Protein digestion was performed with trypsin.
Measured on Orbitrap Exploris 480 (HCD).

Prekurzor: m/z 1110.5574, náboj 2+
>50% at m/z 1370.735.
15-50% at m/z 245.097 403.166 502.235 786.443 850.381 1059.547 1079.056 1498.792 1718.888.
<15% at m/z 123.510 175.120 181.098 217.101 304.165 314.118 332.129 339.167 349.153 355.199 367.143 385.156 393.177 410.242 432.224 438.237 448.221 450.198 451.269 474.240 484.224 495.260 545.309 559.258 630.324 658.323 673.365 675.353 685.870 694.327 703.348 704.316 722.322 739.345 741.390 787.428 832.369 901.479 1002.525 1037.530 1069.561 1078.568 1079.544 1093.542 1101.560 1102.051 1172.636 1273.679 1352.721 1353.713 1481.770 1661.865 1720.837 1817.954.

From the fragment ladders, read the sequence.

Precursor (2+) at m/z 1110.5574: neutral mass 2219.100 Da.

Start at 19.018 (water plus a proton) and follow the y series from the C-terminus:
y1 175.120: +156.102 = R
y2 304.165: +129.045 = E
y3 432.224: +128.059 = Q
y4 545.309: +113.085 = L/I
y ion 673.365: +128.056 = a gap that fits Q, or A + G (order open)
y ion 786.443: +113.078 = L/I
y ion 901.479: +115.036 = D
y ion 1002.525: +101.046 = T
y ion 1059.547: +57.022 = G
y ion 1172.636: +113.089 = L/I
y ion 1273.679: +101.043 = T
y ion 1370.735: +97.056 = P
y ion 1498.792: +128.057 = Q
y ion 1661.865: +163.073 = Y
y ion 1718.888: +57.023 = G
y ion 1817.954: +99.066 = V
Last y ion to MH+: 402.15 = a gap of unknown composition

b series read N-terminus first; origin at a proton (1.007):
b2 245.097: +244.090 = a gap that fits M(+15.99) + P (order open)
b3 332.129: +87.032 = S
b4 403.166: +71.037 = A
b5 502.235: +99.069 = V
b6 559.258: +57.023 = G
b7 722.322: +163.064 = Y
b8 850.381: +128.059 = Q

Result: [gap 244.090]SAVGYQPTLGTDL[gap 128.056]LQER, incomplete where a mass is shown. I and L are not distinguished.

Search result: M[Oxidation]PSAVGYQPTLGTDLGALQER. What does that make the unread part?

244.090 Da is M[Oxidation]P, whose residues add up to 244.088.
128.056 Da is GA, whose residues add up to 128.059.
Its calculated mass is 2219.089 Da, and the precursor gives 2219.100.

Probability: 99%
Fragment annotation: 175.120 is y1 +R, 304.165 is y2 +E, 432.224 is y3 +Q, 545.309 is y4 +L, 673.365 is y6 +GA, 786.443 is y7 +L, 901.479 is y8 +D, 1002.525 is y9 +T, 1059.547 is y10 +G, 1172.636 is y11 +L, 1273.679 is y12 +T, 1370.735 is y13 +P, 685.870 is y13^2, 1498.792 is y14 +Q, 1661.865 is y15 +Y, 1718.888 is y16 +G, 1817.954 is y17 +V, 245.097 is b2 +M[Oxidation]P, 332.129 is b3 +S, 403.166 is b4 +A, 502.235 is b5 +V, 559.258 is b6 +G, 722.322 is b7 +Y, 850.381 is b8 +Q, 1352.721 is y13-H2O, 1353.713 is y13-NH3, 1481.770 is y14-NH3, 741.390 is y14-NH3^2, 181.098 is b2-CH4SO, 314.118 is b3-H2O, 339.167 is b4-CH4SO, 385.156 is b4-H2O, 438.237 is b5-CH4SO, 484.224 is b5-H2O, 495.260 is b6-CH4SO, 658.323 is b7-CH4SO, 704.316 is b7-H2O, 832.369 is b8-H2O, 217.101 is a2, 474.240 is a5, 694.327 is a7, 1101.560 is prec-H2O^2, 1102.051 is prec-NH3^2, 349.153 is int(GYQ), 355.199 is int(PSAV), 448.221 is int(VGYQ)